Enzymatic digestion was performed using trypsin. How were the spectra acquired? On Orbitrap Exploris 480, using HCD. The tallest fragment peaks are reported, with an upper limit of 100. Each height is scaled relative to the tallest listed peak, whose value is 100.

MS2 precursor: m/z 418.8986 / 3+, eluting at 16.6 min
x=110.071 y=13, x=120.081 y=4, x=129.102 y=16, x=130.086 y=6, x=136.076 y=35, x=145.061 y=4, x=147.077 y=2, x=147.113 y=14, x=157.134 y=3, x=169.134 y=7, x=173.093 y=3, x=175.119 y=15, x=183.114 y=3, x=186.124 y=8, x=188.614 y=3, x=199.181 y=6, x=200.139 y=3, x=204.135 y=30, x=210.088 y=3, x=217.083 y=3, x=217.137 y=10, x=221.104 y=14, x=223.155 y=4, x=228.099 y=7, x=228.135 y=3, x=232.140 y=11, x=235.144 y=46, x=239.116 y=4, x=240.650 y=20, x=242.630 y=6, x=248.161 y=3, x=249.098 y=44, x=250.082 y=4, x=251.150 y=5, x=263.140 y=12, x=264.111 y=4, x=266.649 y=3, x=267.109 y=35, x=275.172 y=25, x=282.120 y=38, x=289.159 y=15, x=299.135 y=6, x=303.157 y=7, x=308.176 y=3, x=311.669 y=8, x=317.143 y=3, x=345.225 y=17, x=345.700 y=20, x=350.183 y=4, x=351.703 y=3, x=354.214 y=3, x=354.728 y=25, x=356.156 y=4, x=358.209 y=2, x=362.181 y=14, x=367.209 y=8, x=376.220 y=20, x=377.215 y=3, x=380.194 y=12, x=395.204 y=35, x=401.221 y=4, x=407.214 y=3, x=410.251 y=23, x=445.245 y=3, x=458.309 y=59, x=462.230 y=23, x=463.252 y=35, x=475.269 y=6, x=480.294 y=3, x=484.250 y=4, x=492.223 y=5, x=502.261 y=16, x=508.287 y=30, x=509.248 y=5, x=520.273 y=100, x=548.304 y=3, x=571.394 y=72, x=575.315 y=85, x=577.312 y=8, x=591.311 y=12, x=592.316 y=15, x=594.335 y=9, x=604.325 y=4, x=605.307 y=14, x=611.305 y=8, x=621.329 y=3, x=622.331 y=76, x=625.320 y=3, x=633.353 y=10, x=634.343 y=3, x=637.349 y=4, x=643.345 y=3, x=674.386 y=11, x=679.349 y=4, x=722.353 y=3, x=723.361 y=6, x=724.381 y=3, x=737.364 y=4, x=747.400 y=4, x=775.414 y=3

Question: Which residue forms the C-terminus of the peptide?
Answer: Lysine, symbol K.

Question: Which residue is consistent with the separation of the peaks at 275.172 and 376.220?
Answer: The observed gap, 101.048, agrees with the residue mass of threonine (T), 101.048.

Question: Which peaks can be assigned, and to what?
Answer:
y1 +K: 147.113
y2 +G: 204.135
y3 +A: 275.172
y4 +T: 376.220
y4^2: 188.614
y5 +S: 463.252
y6 +G: 520.273
y7 +I: 633.353
y8 +N: 747.400
b2 +SG: 145.061
b3 +H: 282.120
b4 +I: 395.204
b5 +I: 508.287
b6 +N: 622.331
b6^2: 311.669
y1-H2O: 129.102
y1-NH3: 130.086
y2-H2O: 186.124
y4-H2O: 358.209
y5-H2O: 445.245
y6-H2O: 502.261
y7-H2O^2: 308.176
b3-H2O: 264.111
b6-H2O: 604.325
b6-NH3: 605.307
b6-NH3^2: 303.157
b8-NH3: 775.414
a4: 367.209
a5: 480.294
a6: 594.335
int(TA): 173.093
int(IN-CO): 200.139
int(HI-CO): 223.155
int(IN): 228.135
int(HI): 251.150
int(GSTA): 317.143
immonium H: 110.071

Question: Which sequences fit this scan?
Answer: SGHIINIGSTAGK, 99%
Probable second peptide in the scan: EHILLGR/2 at m/z 419.25, with y1 175.119, y2 232.140, b2 267.109, y3 345.225, b3 380.194, y4 458.309, y5 571.394